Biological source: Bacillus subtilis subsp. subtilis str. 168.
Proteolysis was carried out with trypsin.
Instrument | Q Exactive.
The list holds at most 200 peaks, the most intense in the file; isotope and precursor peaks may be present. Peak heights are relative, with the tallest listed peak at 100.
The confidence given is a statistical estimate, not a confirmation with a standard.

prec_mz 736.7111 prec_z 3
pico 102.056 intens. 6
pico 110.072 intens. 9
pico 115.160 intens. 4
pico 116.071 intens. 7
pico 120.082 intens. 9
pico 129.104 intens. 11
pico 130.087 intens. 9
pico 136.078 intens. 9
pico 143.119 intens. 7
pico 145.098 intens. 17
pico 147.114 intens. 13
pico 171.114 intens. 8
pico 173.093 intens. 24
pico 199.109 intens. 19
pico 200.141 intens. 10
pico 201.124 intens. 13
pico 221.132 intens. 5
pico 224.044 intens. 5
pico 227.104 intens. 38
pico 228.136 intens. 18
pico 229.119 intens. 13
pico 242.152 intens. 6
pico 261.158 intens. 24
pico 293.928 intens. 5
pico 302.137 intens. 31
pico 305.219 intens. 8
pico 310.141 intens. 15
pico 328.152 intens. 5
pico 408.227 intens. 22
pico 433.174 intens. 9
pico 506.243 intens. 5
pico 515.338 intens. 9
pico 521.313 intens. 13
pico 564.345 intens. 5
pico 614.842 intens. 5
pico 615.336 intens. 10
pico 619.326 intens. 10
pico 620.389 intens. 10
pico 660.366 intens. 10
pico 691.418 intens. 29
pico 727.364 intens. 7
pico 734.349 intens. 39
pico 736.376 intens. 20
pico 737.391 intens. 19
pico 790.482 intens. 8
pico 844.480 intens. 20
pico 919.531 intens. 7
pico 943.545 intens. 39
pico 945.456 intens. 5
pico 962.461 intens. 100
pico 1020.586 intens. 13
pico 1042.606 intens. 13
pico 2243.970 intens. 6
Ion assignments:
* 102.056 = E immonium
* 120.082 = F immonium
* 129.104 = y1-18
* 130.087 = y1-17
* 136.078 = Y immonium
* 143.119 = internal GI-28
* 147.114 = y1
* 171.114 = internal GI
* 199.109 = internal PE-28
* 201.124 = internal ID-28
* 227.104 = internal PE
* 229.119 = internal ID
* 261.158 = y3
* 310.141 = internal PET-18
* 328.152 = internal PET
* 408.227 = y4
* 506.243 = b4
* 521.313 = y5
* 614.842 = y12-18^2+
* 615.336 = y12-17^2+
* 619.326 = b5
* 620.389 = y6
* 691.418 = y7
* 734.349 = b6
* 790.482 = y8
* 919.531 = y9
* 962.461 = b8
* 1020.586 = y10
Sequence: REYGIDLDPETEVAVLFGGK
Conf.: 99%
Mods: none | Formula: C99H154N24O33 | Theoretical neutral mass: 2207.1110 Da | Error: +0.2 ppm | Share of listed intensity explained: 60% | Bonds covered: 13 of 19 | From protein: L-glutamine--4-(methylsulfanyl)-2-oxobutanoate aminotransferase (mtnE, O31665) | Residues: 85-104 | Neutral mass: 2207.111 Da